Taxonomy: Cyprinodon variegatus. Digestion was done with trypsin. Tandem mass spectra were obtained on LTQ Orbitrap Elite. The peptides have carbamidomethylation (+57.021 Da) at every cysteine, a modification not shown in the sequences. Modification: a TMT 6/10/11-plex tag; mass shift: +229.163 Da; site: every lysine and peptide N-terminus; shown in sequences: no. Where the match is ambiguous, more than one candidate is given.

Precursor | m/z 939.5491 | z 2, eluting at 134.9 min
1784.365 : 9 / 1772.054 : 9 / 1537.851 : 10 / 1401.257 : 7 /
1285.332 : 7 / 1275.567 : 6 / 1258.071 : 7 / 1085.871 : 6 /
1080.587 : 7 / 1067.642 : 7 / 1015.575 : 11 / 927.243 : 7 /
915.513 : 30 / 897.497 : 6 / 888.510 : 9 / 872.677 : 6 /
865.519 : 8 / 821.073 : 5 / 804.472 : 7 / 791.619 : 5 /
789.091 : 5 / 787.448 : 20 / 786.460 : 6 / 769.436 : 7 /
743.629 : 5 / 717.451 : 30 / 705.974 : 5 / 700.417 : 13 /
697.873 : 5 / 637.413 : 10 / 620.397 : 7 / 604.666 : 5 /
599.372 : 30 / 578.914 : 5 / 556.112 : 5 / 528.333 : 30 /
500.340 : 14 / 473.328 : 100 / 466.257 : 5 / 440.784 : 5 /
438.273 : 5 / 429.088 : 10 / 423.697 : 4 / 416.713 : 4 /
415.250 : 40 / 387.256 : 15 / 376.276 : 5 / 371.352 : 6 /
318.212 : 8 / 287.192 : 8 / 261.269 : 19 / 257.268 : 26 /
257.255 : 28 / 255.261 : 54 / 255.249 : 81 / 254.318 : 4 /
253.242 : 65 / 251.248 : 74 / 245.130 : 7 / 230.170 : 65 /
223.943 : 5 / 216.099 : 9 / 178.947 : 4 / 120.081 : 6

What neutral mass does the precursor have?
Taking the proton mass 1.00728 off the m/z and then multiplying by 2 gives 1877.084 Da.

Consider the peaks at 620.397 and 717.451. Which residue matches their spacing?
With a residue mass of 97.053, proline (P) matches the gap of 97.054.

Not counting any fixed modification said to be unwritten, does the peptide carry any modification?
No modification to report.

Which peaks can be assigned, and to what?
mz,ion
120.08,imm(F)
230.17,tag ion
287.19,b1
376.28,y1
387.26,a2
415.25,b2
473.33,y2
500.34,a3
528.33,b3
599.37,b4
620.40,y3
700.42,b5
717.45,y4
769.44,b6-18
787.45,b6
897.50,b7-18
915.51,b7

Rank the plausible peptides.
GQIATSQVFPFPK
Probability: 99%
Other candidates: none in contention